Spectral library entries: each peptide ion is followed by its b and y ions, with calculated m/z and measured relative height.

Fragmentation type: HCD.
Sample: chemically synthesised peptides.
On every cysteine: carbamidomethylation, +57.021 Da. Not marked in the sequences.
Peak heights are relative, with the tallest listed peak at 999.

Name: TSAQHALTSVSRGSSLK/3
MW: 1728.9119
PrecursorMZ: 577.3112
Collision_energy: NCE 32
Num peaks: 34
147.11 440 y1
189.09 270 b2
260.12 60 b3
260.20 60 y2
347.23 20 y3
367.71 10 y7++
388.18 90 b4
417.25 20 y8++
460.76 40 y9++
491.28 80 y5
511.29 130 y10++
525.24 150 b5
542.28 40 b11++
567.83 250 y11++
596.28 130 b6
603.35 559 y12++
620.33 20 b12++
648.84 30 b13++
671.88 999 y13++
692.35 60 b14++
709.36 90 b7
734.42 110 y7
735.87 380 b15++
771.42 370 y15++
792.41 220 b16++
810.41 30 b8
814.94 110 y16++
833.48 40 y8
897.44 20 b9
920.52 100 y9
1021.56 140 y10
1083.54 10 b11
1134.65 110 y11
1205.68 80 y12

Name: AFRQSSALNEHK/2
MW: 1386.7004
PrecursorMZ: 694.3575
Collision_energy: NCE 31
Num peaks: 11
147.11 154 y1
284.17 538 y2
375.21 77 b3
527.26 77 y4
621.30 615 b11++
677.34 154 b6
748.37 77 b7
861.46 230 b8
975.50 307 b9
1104.54 999 b10
1241.60 154 b11

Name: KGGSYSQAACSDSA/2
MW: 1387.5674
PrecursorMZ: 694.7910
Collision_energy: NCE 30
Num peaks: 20
177.09 659 y2
292.11 100 y3
330.18 40 b4
354.67 40 b7++
379.15 120 y4
390.19 190 b8++
425.71 170 b9++
493.24 150 b5
505.72 80 b10++
539.18 190 y5
580.27 100 b6
606.75 50 b12++
610.21 60 y6
650.27 100 b13++
708.33 310 b7
779.37 589 b8
850.41 999 b9
1010.44 420 b10
1097.47 140 b11
1212.49 280 b12

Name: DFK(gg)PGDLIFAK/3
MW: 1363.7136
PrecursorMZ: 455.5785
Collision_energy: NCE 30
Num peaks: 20
147.11 430 y1
183.11 30 y3++
218.15 519 y2
239.65 50 y4++
253.12 120 b3++
263.10 200 b2
296.20 30 y5++
365.22 999 y3
430.75 849 y8++
478.30 759 y4
505.24 959 b3
551.82 320 y9++
574.29 30 b9++
591.39 250 y5
659.31 30 b5
706.41 200 y6
763.43 569 y7
774.34 120 b6
860.49 609 y8
887.43 170 b7

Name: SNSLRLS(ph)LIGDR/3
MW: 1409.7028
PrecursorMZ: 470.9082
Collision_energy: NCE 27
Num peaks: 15
174.09 80 y3++
175.12 160 y1
202.08 320 b2
230.63 60 y4++
289.11 40 b3
290.15 30 y2
347.17 799 y3
460.25 310 y4
505.26 180 y8++
558.30 20 b5
561.81 220 y9++
573.34 90 y5
605.32 999 y10++
662.34 120 y11++
671.38 20 b6

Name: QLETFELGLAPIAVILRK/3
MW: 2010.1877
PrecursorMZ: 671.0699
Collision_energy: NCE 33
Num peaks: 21
147.11 190 y1
242.15 120 b2
371.19 70 b3
416.30 20 y3
455.32 440 y8++
490.83 120 y9++
529.38 90 y4
575.89 90 y11++
619.31 20 b5
628.45 150 y5
632.43 80 y12++
696.95 30 y13++
699.49 300 y6
748.35 20 b6
812.57 100 y7
821.01 30 y15++
909.62 999 y8
918.46 120 b8
980.66 250 y9
1093.75 20 y10
1150.77 100 y11

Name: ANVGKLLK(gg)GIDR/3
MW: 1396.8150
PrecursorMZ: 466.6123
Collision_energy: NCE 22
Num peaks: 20
175.12 20 y1
186.09 360 b2
285.16 80 b3
290.15 20 y2
351.70 100 y5++
403.23 20 y3
408.24 30 y6++
460.25 250 y4
464.78 20 y7++
469.79 30 b8++
528.83 50 y8++
557.34 999 y9++
583.36 20 b6
606.87 799 y10++
612.36 20 b11++
663.90 130 y11++
696.44 50 b7
702.39 50 y5
815.47 20 y6
928.56 30 y7

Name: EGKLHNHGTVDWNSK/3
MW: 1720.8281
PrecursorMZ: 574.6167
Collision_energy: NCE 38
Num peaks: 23
147.11 729 y1
234.14 999 y2
315.17 80 b3
348.19 559 y3
408.71 40 b7++
437.22 70 b8++
487.74 50 b9++
522.25 150 y9++
534.27 719 y4
579.27 90 y10++
594.79 100 b11++
647.80 130 y11++
649.29 529 y5
679.35 130 b6
687.83 40 b12++
704.34 150 y12++
748.36 320 y6
796.90 60 y14++
816.41 40 b7
849.41 230 y7
906.43 470 y8
1043.49 160 y9
1188.58 50 b11

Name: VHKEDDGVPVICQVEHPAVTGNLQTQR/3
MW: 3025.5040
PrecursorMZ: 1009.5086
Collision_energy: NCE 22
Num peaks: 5
237.13 333 b2
880.42 333 b8
921.94 333 b16++
1074.05 999 y19++
1152.10 333 y21++